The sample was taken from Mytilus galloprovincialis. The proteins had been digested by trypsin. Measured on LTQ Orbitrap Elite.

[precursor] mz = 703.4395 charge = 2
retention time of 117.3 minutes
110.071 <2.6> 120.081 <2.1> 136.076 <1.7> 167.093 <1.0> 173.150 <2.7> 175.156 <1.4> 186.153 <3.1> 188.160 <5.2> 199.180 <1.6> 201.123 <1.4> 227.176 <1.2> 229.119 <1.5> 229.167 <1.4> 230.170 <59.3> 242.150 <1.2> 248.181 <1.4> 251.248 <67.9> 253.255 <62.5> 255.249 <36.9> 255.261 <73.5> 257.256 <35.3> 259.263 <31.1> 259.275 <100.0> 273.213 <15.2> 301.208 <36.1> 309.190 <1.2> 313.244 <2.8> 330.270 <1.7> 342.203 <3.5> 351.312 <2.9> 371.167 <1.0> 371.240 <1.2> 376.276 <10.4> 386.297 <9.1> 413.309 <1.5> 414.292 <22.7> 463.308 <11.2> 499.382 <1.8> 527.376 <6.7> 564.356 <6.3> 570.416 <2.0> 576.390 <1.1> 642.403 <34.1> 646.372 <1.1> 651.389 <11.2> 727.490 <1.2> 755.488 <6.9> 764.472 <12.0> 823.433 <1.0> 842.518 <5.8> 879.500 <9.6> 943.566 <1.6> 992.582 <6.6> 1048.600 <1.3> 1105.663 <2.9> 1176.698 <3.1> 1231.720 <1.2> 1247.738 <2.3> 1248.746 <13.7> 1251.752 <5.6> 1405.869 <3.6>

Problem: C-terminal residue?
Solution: K (lysine).

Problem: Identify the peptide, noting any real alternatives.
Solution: (tmt)-AIIDLSTSK(tmt) - 0.99

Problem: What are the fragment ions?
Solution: 230.17: tag ion, 273.21: a1+, 301.21: b1+, 342.20: int. IID, 376.28: y1+, 386.30: a2+, 414.29: b2+, 463.31: y2+, 499.38: a3+, 527.38: b3+, 564.36: y3+, 642.40: b4+, 651.39: y4+, 727.49: a5+, 755.49: b5+, 764.47: y5+, 842.52: b6+, 879.50: y6+, 943.57: b7+, 992.58: y7+, 1105.66: y8+, 1405.87: precursor+

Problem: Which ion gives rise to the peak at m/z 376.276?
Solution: m/z 376.276 corresponds to y1+, i.e. the last residue (K), charge 1+.